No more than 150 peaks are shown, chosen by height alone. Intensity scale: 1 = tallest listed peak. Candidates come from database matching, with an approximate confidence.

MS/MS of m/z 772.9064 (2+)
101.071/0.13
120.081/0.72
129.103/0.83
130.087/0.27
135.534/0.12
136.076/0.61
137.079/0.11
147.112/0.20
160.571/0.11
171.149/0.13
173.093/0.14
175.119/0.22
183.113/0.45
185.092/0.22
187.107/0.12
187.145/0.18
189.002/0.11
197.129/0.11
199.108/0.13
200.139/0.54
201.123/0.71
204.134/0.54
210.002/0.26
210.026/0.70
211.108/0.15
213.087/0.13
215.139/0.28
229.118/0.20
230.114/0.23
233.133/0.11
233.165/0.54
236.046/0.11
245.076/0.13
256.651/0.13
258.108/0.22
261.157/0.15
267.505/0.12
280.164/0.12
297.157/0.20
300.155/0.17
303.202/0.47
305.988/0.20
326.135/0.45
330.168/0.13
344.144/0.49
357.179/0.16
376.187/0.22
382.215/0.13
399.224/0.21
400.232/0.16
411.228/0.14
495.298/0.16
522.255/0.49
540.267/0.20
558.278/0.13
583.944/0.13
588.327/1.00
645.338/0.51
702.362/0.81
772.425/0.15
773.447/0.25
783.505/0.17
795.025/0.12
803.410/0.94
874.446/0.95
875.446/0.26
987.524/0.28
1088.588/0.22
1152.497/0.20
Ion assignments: 204.13 y1 +K(+57.02); 303.20 y2 +V; 588.33 y5 +PGM; 645.34 y6 +G; 702.36 y7 +G; 803.41 y8 +T; 874.45 y9 +A; 987.52 y10 +L; 1088.59 y11 +T; 229.12 b2 +EV; 344.14 b3 +D; 558.28 b5 +LT; 187.11 y1-NH3; 211.11 b2-H2O; 326.14 b3-H2O; 540.27 b5-H2O; 201.12 a2; 173.09 internal AT; 187.15 internal LT-CO; 197.13 internal LT-H2O; 215.14 internal LT; 230.11 internal ATG; 330.17 internal DLT; 875.45 y9 isotope
Suggested sequence: EVDLTLATGGPGMVK(+57.02)
Probability: 0.55
Runners-up: EVDLTLATGGPGM(+57.02)VK [0.15]
The site of the modification is ambiguous.
Precursor neutral mass: 1543.798 Da

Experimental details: The sample was taken from Clostridioides difficile 630. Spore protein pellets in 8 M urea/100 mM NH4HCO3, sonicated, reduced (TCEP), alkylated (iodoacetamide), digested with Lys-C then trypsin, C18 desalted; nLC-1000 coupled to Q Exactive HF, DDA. Sample details: strain: 630; material: spores; extract: total spore proteins, urea 8 M. Digested with trypsin. Acquisition details: instrument Q Exactive HF, fragmentation HCD.